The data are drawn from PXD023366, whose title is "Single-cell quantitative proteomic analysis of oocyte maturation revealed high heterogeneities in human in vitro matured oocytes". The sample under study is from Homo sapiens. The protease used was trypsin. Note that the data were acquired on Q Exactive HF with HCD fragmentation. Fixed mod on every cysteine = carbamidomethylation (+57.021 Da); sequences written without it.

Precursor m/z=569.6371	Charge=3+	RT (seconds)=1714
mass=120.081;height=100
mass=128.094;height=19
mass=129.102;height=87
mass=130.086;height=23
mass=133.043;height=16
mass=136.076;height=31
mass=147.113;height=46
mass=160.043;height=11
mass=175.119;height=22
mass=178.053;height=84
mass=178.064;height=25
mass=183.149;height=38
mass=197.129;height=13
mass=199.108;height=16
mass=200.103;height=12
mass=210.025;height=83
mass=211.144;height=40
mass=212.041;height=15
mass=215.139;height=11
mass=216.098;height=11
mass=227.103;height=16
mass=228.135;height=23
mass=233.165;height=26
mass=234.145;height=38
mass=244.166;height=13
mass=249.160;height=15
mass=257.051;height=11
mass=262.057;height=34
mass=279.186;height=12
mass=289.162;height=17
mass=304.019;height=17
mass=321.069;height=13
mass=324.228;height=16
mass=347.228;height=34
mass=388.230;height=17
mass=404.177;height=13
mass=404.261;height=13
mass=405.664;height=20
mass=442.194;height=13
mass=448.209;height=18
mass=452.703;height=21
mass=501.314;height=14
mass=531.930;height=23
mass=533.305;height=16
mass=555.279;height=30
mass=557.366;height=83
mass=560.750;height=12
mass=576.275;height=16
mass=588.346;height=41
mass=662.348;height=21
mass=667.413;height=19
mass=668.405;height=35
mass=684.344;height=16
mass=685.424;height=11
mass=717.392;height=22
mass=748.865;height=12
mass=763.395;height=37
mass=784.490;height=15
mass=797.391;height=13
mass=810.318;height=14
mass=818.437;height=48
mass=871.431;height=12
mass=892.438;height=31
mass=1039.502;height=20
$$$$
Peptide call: KKELEEIVQPIISK with an iron(III) ion in place of three protons (+52.911 Da); the site is not settled (probable)
From protein: Endoplasmic reticulum chaperone BiP (HSPA5, P11021) | Species: Homo sapiens | Precursor neutral mass: 1705.889 Da
Peak identities: [(147.113, "y1"), (234.145, "y2"), (347.228, "y3"), (557.366, "y5"), (279.186, "y5^2+"), (685.424, "y6"), (784.490, "y7"), (129.102, "b2^2+"), (810.318, "b6"), (405.664, "b6^2+"), (130.086, "y1-NH3"), (667.413, "y6-H2O"), (324.228, "PII internal")]